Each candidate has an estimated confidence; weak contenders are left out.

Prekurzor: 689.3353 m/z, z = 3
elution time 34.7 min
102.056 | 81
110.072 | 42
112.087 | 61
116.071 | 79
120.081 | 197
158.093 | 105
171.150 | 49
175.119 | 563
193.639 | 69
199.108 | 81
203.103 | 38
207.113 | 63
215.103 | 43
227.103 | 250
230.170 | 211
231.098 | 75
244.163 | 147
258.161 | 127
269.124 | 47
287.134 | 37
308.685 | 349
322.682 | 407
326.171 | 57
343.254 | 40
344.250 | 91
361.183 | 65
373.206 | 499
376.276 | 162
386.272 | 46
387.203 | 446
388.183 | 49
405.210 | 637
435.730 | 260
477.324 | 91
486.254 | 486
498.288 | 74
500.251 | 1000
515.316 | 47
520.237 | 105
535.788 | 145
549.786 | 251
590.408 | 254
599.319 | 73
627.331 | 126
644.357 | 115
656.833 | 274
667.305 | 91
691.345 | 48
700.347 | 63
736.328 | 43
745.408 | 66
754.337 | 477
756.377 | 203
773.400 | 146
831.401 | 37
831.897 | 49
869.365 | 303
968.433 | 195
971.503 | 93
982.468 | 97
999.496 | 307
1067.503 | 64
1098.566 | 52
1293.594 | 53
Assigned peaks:
175.119  y1 +R
405.210  y3 +TE
520.237  y4 +D
667.305  y5 +F
754.337  y6 +S
869.365  y7 +D
968.433  y8 +V
1067.503  y9 +V
1293.594  y11 +PE
386.272  b1 +[+229.1629]-R
193.639  b1²⁺
515.316  b2 +E
258.161  b2²⁺
644.357  b3 +E
322.682  b3²⁺
773.400  b4 +E
387.203  b4²⁺
435.730  b5²⁺ +P
999.496  b6 +E
500.251  b6²⁺
1098.566  b7 +V
549.786  b7²⁺
599.319  b8²⁺ +V
656.833  b9²⁺ +D
700.347  b10²⁺ +S
831.401  b12²⁺ +FD
158.093  y1-NH3
287.134  y2-NH3
388.183  y3-NH3
736.328  y6-H2O
498.288  b2-NH3
627.331  b3-NH3
756.377  b4-NH3
982.468  b6-NH3
691.345  b10-H2O²⁺
745.408  a4
971.503  a6
199.108  internal EP-CO
203.103  internal TE-CO
215.103  internal VD
227.103  internal EP
231.098  internal TE
326.171  internal PEV
102.056  imm E
112.087  imm R-NH3
120.081  imm F
230.170  whole tag
831.897  b12²⁺+i
Peptide call: [+229.1629]-REEEPEVVDSFDTER [99%]
Explained intensity: 76%
Bond coverage: 13 of 14
Precursor neutral mass: 2064.984 Da

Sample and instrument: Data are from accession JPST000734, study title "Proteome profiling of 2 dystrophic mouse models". Source species: Mus musculus. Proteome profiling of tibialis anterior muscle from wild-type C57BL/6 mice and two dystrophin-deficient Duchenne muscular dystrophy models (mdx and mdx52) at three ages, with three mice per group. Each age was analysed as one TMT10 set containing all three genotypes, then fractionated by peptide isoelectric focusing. Conditions of this sample: strain: C57BL/6 background; material: tibialis anterior muscle; health: mixed: healthy and Duchenne muscular dystrophy models; multiplexed genotypes: wild type, mdx, mdx52 (3 mice each); fraction: IEF fraction 17. Digest: trypsin. Acquired on Q Exactive with HCD.